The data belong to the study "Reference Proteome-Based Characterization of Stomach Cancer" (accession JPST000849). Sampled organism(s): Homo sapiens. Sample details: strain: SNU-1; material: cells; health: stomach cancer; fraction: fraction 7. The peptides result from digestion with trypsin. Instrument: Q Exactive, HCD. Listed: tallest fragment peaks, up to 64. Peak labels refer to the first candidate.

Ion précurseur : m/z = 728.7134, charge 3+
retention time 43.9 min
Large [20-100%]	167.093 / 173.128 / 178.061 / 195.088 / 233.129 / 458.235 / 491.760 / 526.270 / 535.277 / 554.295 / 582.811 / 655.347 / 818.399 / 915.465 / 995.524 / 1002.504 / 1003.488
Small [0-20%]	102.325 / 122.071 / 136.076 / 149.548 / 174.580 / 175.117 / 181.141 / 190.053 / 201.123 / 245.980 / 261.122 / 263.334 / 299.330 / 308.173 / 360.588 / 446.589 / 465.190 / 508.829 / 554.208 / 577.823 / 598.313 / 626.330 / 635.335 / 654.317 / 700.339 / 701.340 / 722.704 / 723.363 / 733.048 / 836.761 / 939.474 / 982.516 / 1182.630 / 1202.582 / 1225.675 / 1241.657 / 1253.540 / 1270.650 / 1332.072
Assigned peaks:
- y8, 915.47
- b2, 195.09
- y18++, 995.52
- y9, 1002.50
- b10++, 535.28
- y6, 655.35
- b10-H2O++, 526.27
- y8++, 458.24
- b9++, 491.76
- y7, 818.40
- internal PY-CO, 233.13
- y5, 554.30
- b11-H2O++, 582.81
- internal LS-CO, 173.13
- a2, 167.09
- b12++, 635.34
- b9, 982.52
- b3, 308.17
- b12-H2O++, 626.33
- precursor-H2O+++, 722.70
- internal LS, 201.12
- b11, 1182.63
- Y immonium, 136.08
- y1, 181.14
- internal PY, 261.12
Call: GHLSR[Label:13C(6)]PEAQSLSPYTTSANR[Label:13C(6)] - 99%
PTMs: a heavy SILAC label on R5 and a heavy SILAC label on R20 | Molecular formula: C79[13C]12H146N30O32 | Monoisotopic mass: 2183.1122 Da | Share of listed intensity explained: 68% | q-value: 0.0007 | Observed mass: 2183.118 Da